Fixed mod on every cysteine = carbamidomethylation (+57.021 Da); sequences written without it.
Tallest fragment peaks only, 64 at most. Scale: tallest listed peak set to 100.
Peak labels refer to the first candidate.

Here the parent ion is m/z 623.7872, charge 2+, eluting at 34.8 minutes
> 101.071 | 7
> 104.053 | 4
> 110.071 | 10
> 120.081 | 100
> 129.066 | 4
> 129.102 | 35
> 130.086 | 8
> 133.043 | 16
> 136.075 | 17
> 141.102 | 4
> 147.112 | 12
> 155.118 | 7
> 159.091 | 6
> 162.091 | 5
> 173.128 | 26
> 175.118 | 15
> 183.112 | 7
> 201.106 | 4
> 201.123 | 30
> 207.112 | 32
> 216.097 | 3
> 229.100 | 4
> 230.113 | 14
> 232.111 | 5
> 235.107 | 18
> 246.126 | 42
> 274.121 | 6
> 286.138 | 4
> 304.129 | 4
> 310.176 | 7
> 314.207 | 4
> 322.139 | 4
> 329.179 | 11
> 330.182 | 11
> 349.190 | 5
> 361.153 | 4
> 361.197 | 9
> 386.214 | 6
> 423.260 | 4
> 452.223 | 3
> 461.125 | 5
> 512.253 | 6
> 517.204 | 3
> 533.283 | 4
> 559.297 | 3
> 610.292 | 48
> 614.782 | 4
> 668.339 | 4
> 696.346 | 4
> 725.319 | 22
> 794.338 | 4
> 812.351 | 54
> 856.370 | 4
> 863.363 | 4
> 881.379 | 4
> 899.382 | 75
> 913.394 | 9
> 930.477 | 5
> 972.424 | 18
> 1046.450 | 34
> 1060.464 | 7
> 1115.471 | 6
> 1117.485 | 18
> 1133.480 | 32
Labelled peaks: y1 +R at 175.118, y3 +NY at 452.223, y5 +GT at 610.292, y6 +D at 725.319, y7 +S at 812.351, y8 +S at 899.382, y9 +F at 1046.450, y10 +S at 1133.480, b2 +LS at 201.123, y7-H2O at 794.338, y8-H2O at 881.379, y10-H2O at 1115.471, b2-H2O at 183.112, b3-H2O at 330.182, a2 at 173.128, parent-H2O++ at 614.782, SF-CO internal at 207.112, TN internal at 216.097, SF internal at 235.107, SFS-H2O internal at 304.129, SFS internal at 322.139, imm F at 120.081, imm Y at 136.075
Proposed sequence: LSFSSDGTNYR
Est. probability: 99%
PTMs: none | Monoisotopic mass: 1245.5626 Da | Error: -2.2 ppm | Share of listed intensity explained: 62% | Cleavages seen: 8 of 10 | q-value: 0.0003 | Protein match: Metalloendopeptidase (LOC116303691, A0A6P8IRY5) | Position in protein: 526-536 | Precursor neutral mass: 1245.560 Da | Residues the ladder does not order: G7-T8, N9-Y10

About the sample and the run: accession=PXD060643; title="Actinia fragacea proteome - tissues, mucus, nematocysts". Organism: Actinia fragacea. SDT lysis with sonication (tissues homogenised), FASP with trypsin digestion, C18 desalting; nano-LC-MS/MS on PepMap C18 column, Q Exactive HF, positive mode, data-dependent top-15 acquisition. Recorded for this sample: material: nematocysts; extract: SDT buffer protein extract, trypsin digest. Enzyme used for proteolysis: trypsin. The mass spectrometer was Q Exactive HF.